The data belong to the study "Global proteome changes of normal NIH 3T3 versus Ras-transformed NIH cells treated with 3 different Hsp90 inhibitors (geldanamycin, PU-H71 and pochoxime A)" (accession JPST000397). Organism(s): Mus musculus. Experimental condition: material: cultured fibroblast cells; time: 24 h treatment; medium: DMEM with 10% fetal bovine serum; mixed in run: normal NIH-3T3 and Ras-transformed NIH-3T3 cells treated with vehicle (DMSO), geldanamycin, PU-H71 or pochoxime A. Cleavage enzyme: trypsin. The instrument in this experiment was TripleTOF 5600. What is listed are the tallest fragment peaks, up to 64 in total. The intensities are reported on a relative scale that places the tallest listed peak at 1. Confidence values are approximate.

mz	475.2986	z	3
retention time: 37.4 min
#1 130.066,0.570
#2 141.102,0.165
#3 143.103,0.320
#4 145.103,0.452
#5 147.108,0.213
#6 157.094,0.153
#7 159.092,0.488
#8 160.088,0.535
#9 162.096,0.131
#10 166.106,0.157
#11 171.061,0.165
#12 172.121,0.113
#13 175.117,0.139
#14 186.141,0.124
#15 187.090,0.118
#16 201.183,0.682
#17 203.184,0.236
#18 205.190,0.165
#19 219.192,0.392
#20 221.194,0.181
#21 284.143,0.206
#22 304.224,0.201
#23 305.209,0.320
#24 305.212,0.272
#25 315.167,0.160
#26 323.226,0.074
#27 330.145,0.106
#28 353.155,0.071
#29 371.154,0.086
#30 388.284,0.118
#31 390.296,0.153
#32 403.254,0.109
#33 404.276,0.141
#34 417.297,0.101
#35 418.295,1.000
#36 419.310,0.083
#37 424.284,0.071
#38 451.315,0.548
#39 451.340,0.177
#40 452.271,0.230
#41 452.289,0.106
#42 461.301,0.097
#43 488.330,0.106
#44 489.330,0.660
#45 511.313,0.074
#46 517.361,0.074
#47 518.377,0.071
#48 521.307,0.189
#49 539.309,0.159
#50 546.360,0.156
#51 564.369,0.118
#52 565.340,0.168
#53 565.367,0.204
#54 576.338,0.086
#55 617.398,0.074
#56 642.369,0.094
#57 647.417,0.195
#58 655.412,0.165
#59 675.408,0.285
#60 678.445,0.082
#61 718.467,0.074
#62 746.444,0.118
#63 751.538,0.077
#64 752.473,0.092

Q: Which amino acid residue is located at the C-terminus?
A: Lysine [K].

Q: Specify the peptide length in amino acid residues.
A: 7 amino acid residues.

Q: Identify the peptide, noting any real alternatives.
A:
#1 [iTRAQ8plex]-IAWALNK[iTRAQ8plex] (prob. 0.95)

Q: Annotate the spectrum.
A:
159.09 imm(W)
305.21 tag ion
390.30 a1
418.30 b1
451.32 y1
489.33 b2
647.42 a3
675.41 b3
678.45 y3
746.44 b4